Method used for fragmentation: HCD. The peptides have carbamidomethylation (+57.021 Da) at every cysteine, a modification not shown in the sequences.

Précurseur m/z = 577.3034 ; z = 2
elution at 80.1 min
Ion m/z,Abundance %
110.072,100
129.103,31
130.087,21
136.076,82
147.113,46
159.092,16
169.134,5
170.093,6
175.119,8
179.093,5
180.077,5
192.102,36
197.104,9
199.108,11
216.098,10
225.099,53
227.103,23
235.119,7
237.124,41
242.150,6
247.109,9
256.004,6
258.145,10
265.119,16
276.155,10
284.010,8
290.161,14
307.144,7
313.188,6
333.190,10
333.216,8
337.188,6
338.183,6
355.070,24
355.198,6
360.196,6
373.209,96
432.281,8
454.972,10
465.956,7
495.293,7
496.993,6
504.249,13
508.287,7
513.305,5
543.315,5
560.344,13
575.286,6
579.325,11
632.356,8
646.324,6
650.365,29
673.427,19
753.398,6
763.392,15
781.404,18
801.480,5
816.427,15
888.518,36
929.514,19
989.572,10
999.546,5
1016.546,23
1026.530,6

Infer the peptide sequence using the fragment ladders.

Precursor m/z = 577.3034, charge = 2+, neutral mass = 1152.592 Da.

The y ladder begins at 19.018 (water plus a proton) and is read from the C-terminus:
y1 147.113: +128.095 = K
y2 276.155: +129.042 = E
y3 373.209: +97.054 = P
y4 504.249: +131.040 = M
y5 575.286: +71.037 = A
y6 646.324: +71.038 = A
y8 816.427: +170.103 = a gap that fits A + V, or G + L/I (order open)
y9 929.514: +113.087 = L/I
y10 1016.546: +87.032 = S
Gap between the last y ion and the whole peptide (MH+): 137.05 = H

b series, N-terminal end first, starting from the mass of a proton (1.007):
b2 225.099: +224.092 = a gap that fits H + S (order open)
b3 338.183: +113.084 = L/I
b5 508.287: +170.104 = a gap that fits A + V, or G + L/I (order open)
b6 579.325: +71.038 = A
b7 650.365: +71.040 = A
b8 781.404: +131.039 = M
(MH+ - H2O) less the final b ion: 354.18 = an unresolved gap

What the steps support is HSL<gap 170.104>AAMPEK; they leave the rest open. Mass does not tell L from I, so L stands for either.

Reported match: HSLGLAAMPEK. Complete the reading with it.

170.104: GL, 170.106 by calculation
Calculated mass 1152.596 Da; observed 1152.592 Da.

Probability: 90%
Annotation: 110.072: immonium H; 129.103: y1-18; 130.087: y1-17; 147.113: y1; 197.104: a2; 199.108: internal PE-28; 225.099: b2; 227.103: internal PE; 242.150: internal GLA; 258.145: y2-18; 276.155: y2; 313.188: internal GLAA; 338.183: b3; 355.198: y3-18; 373.209: y3; 504.249: y4; 508.287: b5; 575.286: y5; 579.325: b6; 632.356: b7-18; 646.324: y6; 650.365: b7; 763.392: b8-18; 781.404: b8; 816.427: y8; 929.514: y9; 1016.546: y10